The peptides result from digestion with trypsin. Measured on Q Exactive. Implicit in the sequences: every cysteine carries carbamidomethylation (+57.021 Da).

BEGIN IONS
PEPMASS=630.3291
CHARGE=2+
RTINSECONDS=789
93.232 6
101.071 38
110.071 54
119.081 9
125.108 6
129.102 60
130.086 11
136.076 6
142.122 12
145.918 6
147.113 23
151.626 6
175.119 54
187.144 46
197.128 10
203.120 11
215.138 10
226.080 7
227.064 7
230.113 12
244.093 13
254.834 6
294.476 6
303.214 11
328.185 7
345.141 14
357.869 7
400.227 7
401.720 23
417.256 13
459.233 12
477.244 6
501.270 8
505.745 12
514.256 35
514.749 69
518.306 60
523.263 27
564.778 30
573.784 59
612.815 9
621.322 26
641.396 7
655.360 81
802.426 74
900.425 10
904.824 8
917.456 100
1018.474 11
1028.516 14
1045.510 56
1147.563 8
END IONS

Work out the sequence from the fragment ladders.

A precursor at m/z 630.3291 with charge 2+ means a neutral mass of 1258.644 Da.

The y ions, taken from the C-terminus, build up from water plus a proton (19.018):
y1 175.119: +156.101 = R
y2 303.214: +128.095 = K
y3 417.256: +114.042 = N
y4 518.306: +101.050 = T
y5 655.360: +137.054 = H
y6 802.426: +147.066 = F
y7 917.456: +115.030 = D
y8 1045.510: +128.054 = Q
Going from the last y ion to the whole peptide (MH+): 214.14 = a gap that may be L/I + T (this step gives no order)

These singly charged ions give only part of the sequence: <214.14>QDFHTNKR.

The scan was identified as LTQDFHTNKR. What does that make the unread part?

- LT: calculated 214.132, observed 214.14
The peptide's calculated mass is 1258.642 Da.

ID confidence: 0.99
Peak identities:
mz,ion
101.071,immonium Q
110.071,immonium H
175.119,y1
187.144,a2
197.128,b2-H2O
215.138,b2
230.113,int(TQ)
244.093,int(QD)
303.214,y2
328.185,y5++
345.141,int(TQD)
400.227,y3-NH3
401.720,y6++
417.256,y3
459.233,y7++
501.270,y4-NH3
514.256,y8-H2O++
514.749,y8-NH3++
518.306,y4
523.263,y8++
564.778,y9-H2O++
573.784,y9++
621.322,precursor-H2O++
655.360,y5
802.426,y6
900.425,y7-NH3
917.456,y7
1045.510,y8